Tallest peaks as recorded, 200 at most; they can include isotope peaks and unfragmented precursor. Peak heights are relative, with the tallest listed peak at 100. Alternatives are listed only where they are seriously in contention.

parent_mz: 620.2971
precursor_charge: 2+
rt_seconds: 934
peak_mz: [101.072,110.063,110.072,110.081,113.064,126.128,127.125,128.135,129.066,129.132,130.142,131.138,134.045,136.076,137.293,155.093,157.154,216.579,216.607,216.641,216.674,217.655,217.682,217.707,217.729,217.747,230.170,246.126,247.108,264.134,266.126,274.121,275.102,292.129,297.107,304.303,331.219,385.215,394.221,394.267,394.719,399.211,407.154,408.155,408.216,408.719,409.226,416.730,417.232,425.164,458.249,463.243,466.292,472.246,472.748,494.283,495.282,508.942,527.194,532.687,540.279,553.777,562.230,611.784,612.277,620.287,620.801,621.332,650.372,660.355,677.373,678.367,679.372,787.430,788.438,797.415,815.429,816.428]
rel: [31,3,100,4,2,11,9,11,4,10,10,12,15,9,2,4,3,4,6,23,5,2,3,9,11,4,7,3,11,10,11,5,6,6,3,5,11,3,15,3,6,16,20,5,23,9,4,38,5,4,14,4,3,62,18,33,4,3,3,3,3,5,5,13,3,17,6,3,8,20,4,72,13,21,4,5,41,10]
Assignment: (+229.16)-TYPSHQYD (prob. 0.99)
Modified residues: a TMT 6/10/11-plex tag on the N-terminus; Calculated monoisotopic mass: 1238.5771 Da; Bonds covered: 6 of 7; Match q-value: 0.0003; Taxon: Rattus norvegicus; Order taken from the database: P3-S4
Matched peaks: 110.072 immonium H | 678.367 b4 | 472.246 b6^2 | 815.429 b5 | 494.283 b2 | 101.072 immonium Q | 408.216 b5^2 | 787.430 a5 | 660.355 b4-H2O | 407.154 y3-H2O | 472.748 b6^2+i | 399.211 b5-H2O^2 | 134.045 y1 | 611.784 precursor-NH3^2 | 679.372 b4+i | 131.138 reporter | 128.135 reporter | 126.128 reporter | 266.126 int. HQ | 331.219 b1 | 816.428 b5+i | 264.134 int. QY-CO | 129.132 reporter | 130.142 reporter | 408.719 b5^2+i | 136.076 immonium Y | 127.125 reporter | 650.372 a4 | 230.170 cleaved tag | 292.129 int. QY | 408.155 y3-H2O+i | 797.415 b5-H2O | 553.777 b7^2 | 562.230 y4 | 463.243 b6-H2O^2 | 788.438 a5+i | 495.282 b2+i | 425.164 y3 | 297.107 y2 | 466.292 a2

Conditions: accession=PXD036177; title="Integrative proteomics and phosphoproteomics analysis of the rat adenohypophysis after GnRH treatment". Source organism: Rattus norvegicus. The proteins had been digested by trypsin. Fragment spectra were generated by HCD and measured on Q Exactive HF.